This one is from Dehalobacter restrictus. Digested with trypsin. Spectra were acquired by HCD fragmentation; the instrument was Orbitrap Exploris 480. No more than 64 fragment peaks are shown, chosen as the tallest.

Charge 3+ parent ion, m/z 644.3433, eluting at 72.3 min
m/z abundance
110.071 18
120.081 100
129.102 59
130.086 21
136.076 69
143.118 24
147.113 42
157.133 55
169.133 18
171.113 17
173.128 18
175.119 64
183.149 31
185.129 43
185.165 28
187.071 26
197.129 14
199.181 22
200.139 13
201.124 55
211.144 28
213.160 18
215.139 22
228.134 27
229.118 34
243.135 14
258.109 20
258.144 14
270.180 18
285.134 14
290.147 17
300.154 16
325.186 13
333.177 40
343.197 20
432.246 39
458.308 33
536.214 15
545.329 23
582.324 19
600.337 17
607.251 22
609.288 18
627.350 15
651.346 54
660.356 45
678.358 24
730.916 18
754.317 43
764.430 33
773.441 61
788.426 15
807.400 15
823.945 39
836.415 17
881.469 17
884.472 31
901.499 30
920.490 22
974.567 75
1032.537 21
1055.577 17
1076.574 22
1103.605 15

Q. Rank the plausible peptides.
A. QTILSGLGEMQLDIVGEK, 99%

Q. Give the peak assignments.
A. 773.44: y7; 129.10: y1-H2O; 660.36: y6; 147.11: y1; 333.18: y3; 432.25: y4; 884.47: y8-NH3; 901.50: y8; 228.13: int(GLG); 545.33: y5; 130.09: y1-NH3; 1032.54: y9; 343.20: b3; 582.32: b6-H2O; 270.18: int(IVG); 881.47: b9-H2O; 600.34: b6; 300.15: int(LGE); 258.14: y2-H2O; 325.19: b3-H2O